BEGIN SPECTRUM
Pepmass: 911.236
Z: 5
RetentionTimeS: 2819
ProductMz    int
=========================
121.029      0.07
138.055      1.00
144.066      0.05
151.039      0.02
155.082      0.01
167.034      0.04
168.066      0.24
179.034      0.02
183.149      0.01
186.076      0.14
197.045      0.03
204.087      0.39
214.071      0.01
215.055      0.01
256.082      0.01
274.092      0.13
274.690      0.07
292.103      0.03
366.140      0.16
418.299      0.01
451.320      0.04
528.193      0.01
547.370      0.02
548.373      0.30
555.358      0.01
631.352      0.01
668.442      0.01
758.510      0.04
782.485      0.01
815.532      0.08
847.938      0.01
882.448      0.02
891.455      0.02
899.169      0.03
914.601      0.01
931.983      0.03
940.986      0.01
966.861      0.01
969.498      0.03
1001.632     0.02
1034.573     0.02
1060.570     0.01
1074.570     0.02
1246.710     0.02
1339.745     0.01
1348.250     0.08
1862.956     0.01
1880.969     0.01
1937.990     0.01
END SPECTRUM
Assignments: no ion series assigned
Putative IDs: no reliable match
Precursor neutral mass: 4551.144 Da

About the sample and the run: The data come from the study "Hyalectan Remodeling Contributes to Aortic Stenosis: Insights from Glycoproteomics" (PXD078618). Species of origin: Homo sapiens. The sample: material: aortic valve leaflet; extract: guanidine HCl extract, glycopeptide enriched (HILIC-Z); multiplexed groups: control valve, noncalcified and calcified regions of diseased valve, pooled reference. Proteolysis was carried out with trypsin. The mass spectrometer used was Orbitrap Ascend, with HCD as the fragmentation method.